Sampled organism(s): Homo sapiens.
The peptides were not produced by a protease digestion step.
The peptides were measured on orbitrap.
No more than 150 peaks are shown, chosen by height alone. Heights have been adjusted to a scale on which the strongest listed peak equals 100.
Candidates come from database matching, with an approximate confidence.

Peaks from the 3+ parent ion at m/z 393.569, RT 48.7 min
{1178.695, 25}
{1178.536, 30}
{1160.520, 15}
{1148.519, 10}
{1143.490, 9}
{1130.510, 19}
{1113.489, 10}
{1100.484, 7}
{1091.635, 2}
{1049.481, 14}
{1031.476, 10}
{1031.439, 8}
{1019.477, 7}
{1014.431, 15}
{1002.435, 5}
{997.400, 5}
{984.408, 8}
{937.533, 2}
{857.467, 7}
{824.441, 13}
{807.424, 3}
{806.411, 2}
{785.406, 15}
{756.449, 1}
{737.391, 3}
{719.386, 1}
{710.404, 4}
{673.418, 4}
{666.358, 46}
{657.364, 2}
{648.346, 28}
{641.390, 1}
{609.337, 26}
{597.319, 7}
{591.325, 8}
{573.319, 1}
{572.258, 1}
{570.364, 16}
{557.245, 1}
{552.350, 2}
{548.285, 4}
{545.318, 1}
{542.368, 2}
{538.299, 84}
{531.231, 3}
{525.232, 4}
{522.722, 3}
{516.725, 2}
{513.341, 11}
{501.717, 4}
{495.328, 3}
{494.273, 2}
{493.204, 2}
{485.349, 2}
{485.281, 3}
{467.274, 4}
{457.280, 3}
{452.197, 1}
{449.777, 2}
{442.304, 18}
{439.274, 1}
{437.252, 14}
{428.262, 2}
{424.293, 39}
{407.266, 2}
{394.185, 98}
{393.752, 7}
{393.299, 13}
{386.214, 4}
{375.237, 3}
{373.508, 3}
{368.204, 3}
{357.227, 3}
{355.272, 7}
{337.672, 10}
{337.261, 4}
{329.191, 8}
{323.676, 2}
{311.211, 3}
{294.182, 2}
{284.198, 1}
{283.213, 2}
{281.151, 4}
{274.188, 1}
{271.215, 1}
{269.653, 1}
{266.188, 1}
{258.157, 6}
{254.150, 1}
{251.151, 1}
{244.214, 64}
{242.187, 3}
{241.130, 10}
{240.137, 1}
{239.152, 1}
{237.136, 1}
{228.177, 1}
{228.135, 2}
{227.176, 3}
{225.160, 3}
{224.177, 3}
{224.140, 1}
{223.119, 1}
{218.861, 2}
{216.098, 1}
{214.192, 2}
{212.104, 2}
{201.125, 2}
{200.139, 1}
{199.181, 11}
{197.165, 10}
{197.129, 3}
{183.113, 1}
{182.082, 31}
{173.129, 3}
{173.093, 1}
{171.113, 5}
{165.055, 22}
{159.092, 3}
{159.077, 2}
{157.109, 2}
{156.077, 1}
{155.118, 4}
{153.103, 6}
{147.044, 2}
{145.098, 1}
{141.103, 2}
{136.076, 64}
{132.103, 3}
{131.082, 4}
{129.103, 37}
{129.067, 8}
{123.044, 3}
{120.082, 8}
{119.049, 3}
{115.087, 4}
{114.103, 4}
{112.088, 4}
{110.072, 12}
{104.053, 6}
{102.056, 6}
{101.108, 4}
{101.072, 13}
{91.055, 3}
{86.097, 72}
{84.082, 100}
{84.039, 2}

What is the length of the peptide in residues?
11 amino acid residues.

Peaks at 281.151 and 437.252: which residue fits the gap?
Peak-to-peak difference 156.101; matches arginine (R), residue mass 156.101.

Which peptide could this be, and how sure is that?
KLLSAGATRVY
Confidence in the match: 99%

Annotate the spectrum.
182.082 is y_1+, 281.151 is y_2+, 437.252 is y_3+, 538.299 is y_4+, 269.653 is y_4++, 609.337 is y_5+, 666.358 is y_6+, 737.391 is y_7+, 242.187 is b_2+, 355.272 is b_3+, 442.304 is b_4+, 513.341 is b_5+, 570.364 is b_6+, 449.777 is b_9++, 591.325 is y_5-H2O+, 648.346 is y_6-H2O+, 719.386 is y_7-H2O+, 806.411 is y_8-H2O+, 224.177 is b_2-H2O+, 225.160 is b_2-NH3+, 337.261 is b_3-H2O+, 424.293 is b_4-H2O+, 495.328 is b_5-H2O+, 552.350 is b_6-H2O+, 101.108 is a_1+, 214.192 is a_2+, 485.349 is a_5+, 542.368 is a_6+, 1178.695 is precursor+, 101.072 is internal AG-CO, 129.067 is internal AG, 131.082 is internal SA-CO, 145.098 is internal AT-CO, 159.077 is internal SA, 173.093 is internal AT, 173.129 is internal LS-CO, 183.113 is internal LS-H2O, 199.181 is internal LL-CO, 201.125 is internal LS, 216.098 is internal SAG, 227.176 is internal LL, 258.157 is internal TR, 329.191 is internal ATR, 357.227 is internal TRV, 386.214 is internal GATR, 428.262 is internal ATRV, 84.082 is K-NH3 immonium, 86.097 is L/I immonium, 112.088 is R-NH3 immonium, 136.076 is Y immonium, 228.177 is internal LL isotope
Probably mixed in: KIINLMRKY (3+, m/z 393.58): 597.319 is y_4+, 710.404 is y_5+, 824.441 is y_6+, 937.533 is y_7+